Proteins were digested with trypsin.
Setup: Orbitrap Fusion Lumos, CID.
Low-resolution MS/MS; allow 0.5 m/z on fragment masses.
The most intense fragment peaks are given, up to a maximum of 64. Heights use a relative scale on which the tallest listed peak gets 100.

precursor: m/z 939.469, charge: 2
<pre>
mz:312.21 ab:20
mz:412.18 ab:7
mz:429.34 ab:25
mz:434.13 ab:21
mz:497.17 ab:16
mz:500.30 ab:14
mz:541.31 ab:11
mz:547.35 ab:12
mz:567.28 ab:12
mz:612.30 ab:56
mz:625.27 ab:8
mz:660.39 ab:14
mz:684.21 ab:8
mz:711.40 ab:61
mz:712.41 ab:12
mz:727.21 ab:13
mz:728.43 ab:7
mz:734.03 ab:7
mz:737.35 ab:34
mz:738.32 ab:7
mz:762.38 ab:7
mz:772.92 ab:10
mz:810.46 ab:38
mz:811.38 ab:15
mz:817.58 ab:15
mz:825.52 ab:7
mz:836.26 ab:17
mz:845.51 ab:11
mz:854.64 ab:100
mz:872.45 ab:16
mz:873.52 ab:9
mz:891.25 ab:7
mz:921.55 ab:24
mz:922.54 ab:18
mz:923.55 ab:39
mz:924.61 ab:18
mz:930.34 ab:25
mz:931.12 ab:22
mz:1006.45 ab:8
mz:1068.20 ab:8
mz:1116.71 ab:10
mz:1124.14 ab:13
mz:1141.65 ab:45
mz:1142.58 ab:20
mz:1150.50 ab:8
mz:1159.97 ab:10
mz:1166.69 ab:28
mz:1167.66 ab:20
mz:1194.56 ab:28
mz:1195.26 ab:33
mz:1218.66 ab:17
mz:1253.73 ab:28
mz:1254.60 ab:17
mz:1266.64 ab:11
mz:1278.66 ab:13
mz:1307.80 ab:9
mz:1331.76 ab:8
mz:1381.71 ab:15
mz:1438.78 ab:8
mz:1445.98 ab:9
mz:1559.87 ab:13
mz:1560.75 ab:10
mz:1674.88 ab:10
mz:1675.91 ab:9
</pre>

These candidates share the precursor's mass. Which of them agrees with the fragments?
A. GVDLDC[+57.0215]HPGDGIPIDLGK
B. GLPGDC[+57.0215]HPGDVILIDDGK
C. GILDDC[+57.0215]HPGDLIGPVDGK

GLPGDC[+57.0215]HPGDVILIDDGK, option B.

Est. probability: 90%
Labelled peaks:
mz,ion
434.13,y4
547.35,y5
660.39,y6
872.45,y8
1141.65,y11
1278.66,y12
1438.78,y13
854.64,y16 2+
737.35,b7
891.25,b9
1006.45,b10
1218.66,b12
1331.76,b13
1559.87,b15
1674.88,b16
412.18,a5
930.34,precursor-H2O 2+
738.32,b7 iso1
873.52,y8 iso1
1142.58,y11 iso1
1560.75,b15 iso1
1675.91,b16 iso1